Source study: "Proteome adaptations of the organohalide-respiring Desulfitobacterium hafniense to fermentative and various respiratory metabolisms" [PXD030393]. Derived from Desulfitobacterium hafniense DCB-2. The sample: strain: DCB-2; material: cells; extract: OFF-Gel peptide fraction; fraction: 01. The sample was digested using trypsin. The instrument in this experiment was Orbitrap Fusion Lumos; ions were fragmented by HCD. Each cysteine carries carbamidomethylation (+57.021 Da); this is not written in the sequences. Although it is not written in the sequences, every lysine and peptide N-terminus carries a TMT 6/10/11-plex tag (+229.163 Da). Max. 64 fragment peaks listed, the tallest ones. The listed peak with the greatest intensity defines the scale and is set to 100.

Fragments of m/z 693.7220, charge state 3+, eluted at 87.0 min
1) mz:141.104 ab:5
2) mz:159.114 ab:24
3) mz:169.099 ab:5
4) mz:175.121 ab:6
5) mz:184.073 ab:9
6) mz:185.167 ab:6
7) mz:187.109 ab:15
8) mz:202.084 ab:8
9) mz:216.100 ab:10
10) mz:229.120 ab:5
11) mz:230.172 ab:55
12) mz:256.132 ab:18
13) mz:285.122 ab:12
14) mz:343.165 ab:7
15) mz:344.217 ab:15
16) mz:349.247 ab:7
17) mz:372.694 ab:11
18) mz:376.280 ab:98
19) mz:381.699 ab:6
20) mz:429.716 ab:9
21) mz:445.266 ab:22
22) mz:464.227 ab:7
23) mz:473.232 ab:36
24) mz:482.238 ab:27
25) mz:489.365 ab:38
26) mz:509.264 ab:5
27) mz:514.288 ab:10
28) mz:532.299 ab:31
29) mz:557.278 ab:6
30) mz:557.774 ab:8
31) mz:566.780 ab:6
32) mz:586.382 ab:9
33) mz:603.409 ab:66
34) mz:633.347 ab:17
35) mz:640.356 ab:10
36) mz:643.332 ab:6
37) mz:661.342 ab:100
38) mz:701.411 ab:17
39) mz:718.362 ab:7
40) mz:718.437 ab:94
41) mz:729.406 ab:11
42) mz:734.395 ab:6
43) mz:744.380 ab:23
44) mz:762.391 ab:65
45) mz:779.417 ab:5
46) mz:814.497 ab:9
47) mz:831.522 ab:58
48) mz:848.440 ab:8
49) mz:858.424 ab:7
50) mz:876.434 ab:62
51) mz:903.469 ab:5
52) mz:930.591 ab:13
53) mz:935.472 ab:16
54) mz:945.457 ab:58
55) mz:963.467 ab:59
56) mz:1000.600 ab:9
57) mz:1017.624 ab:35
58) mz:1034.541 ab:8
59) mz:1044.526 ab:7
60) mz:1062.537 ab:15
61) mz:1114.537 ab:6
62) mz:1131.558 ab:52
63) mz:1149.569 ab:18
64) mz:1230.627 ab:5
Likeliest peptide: NTSETNSVSVIDNLK [0.99]
Mass error: +8.7 ppm
Bond coverage: 14 of 14
Protein match: ABC transporter substrate-binding protein (Dhaf_4553, B8FWQ6)
Protein positions: 173-187
Measured neutral mass: 2078.144 Da
Identified fragments:
- 661.34: b4
- 376.28: y1
- 718.44: y4
- 603.41: y3
- 762.39: b5
- 876.43: b6
- 963.47: b7
- 831.52: y5
- 945.46: b7-H2O
- 230.17: whole tag
- 1131.56: b9-H2O
- 489.37: y2
- 1017.62: y7
- 532.30: b3
- 159.11: internal-SV-CO
- 744.38: b5-H2O
- 445.27: b2
- 1149.57: b9
- 633.35: a4
- 701.41: y4-NH3
- 935.47: a7
- 187.11: internal-SV
- 344.22: b1
- 1062.54: b8
- 930.59: y6
- 514.29: b3-H2O
- 216.10: internal-TN
- 814.50: y5-NH3
- 586.38: y3-NH3
- 184.07: internal-NS-H2O
- 1000.60: y7-NH3
- 848.44: a6
- 202.08: internal-NS
- 1034.54: a8
- 343.17: internal-IDN
- 1044.53: b8-H2O
- 858.42: b6-H2O
- 643.33: b4-H2O
- 734.40: a5
- 169.10: internal-SV-H2O
- 229.12: internal-ID
- 1230.63: b10-H2O